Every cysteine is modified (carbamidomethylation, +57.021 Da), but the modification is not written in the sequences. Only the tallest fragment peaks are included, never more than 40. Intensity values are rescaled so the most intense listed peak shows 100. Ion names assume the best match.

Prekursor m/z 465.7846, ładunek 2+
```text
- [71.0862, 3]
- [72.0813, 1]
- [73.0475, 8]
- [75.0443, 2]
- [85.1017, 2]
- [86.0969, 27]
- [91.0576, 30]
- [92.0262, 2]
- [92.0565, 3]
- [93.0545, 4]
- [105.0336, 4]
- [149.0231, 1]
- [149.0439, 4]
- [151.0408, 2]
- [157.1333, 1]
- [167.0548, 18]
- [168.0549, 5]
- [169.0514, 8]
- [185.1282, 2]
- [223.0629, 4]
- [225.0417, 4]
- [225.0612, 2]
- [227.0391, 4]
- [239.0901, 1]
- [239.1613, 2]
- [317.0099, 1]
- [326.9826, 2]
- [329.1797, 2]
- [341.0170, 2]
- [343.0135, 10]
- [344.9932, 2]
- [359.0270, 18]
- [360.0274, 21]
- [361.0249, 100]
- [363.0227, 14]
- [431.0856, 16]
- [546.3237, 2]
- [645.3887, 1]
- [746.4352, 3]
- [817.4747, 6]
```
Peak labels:
645.3887: y6
746.4352: y7
817.4747: y8
185.1282: b2
157.1333: a2
72.0813: imm V
86.0969: imm L/I
Best hit: LATKSSPVK
Estimated probability: 90%
Also possible: none close
Chemical formula: C41H75N11O13; Intensity explained: 12%; Organism: Homo sapiens; Measured neutral mass: 929.555 Da; Stretches of unproven order: K4-K9

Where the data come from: The sample was taken from Homo sapiens. Extracellular vesicles were isolated from post-mortem prefrontal cortex of Alzheimer's disease patients and non-demented controls (pools of four donors each) and separated into enriched-small and enriched-large vesicle fractions. Two enzymatic brain dissociation protocols (papain versus collagenase) were compared for vesicle integrity, and label-free proteomics characterised disease- and size-specific protein content. Sample details: material: brain-derived extracellular vesicles (prefrontal cortex, post-mortem); clinical group: Alzheimer's disease; extract: enriched-small extracellular vesicles; brain dissociation enzyme: papain. Enzyme used for proteolysis: trypsin. Instrument: Q Exactive (fragmentation by HCD).